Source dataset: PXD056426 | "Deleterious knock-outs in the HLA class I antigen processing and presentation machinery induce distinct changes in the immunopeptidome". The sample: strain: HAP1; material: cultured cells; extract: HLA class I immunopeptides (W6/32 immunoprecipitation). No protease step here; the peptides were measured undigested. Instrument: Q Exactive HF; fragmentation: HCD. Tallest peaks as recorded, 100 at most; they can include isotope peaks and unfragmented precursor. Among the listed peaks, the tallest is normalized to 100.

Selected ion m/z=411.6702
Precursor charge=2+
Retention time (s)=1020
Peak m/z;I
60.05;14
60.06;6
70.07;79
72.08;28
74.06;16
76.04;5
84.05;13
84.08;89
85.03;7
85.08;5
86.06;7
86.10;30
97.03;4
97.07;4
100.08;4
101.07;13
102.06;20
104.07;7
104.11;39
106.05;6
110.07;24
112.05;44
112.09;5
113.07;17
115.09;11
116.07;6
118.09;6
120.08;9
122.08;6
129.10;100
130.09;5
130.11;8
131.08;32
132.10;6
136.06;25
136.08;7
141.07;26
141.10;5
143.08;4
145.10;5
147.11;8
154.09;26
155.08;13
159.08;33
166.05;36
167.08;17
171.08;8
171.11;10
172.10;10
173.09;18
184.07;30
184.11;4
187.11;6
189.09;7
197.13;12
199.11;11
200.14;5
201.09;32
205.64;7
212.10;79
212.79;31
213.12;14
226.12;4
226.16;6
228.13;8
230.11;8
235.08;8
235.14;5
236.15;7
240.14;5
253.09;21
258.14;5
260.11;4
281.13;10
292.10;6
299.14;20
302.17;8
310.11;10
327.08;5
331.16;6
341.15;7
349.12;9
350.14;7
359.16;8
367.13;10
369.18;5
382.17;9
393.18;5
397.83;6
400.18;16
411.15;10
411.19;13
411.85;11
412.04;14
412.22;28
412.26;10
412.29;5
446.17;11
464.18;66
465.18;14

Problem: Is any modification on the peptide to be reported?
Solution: Yes, it carries oxidation on M9.

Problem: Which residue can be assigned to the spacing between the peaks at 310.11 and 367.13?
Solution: The spacing comes out at 57.02. That corresponds to glycine (G), residue mass 57.02.

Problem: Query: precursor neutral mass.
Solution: Mass (neutral) 821.326 Da, computed as (m/z − 1.00728) × 2.

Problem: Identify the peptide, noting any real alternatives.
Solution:
1. GTAEPGGSM[Oxidation] | 99%

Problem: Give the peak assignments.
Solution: 60.05 S immonium, 70.07 P immonium, 74.06 T immonium, 84.05 E-H2O immonium, 102.06 E immonium, 131.08 a2, 141.07 b2-H2O, 159.08 b2, 166.05 y1, 189.09 y2-CH4SO, 212.10 b3-H2O, 230.11 b3, 235.08 y2-H2O, 253.09 y2, 292.10 y3-H2O, 299.14 int. PGGS, 310.11 y3, 331.16 a4, 341.15 b4-H2O, 349.12 y4-H2O, 359.16 b4, 367.13 y4, 400.18 y5-CH4SO, 446.17 y5-H2O, 464.18 y5, 465.18 y5 iso1

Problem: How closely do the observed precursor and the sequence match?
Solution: Referenced to the computed m/z of 411.6685, the error is +4.0 ppm.

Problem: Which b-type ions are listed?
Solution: b2, b3 and b4.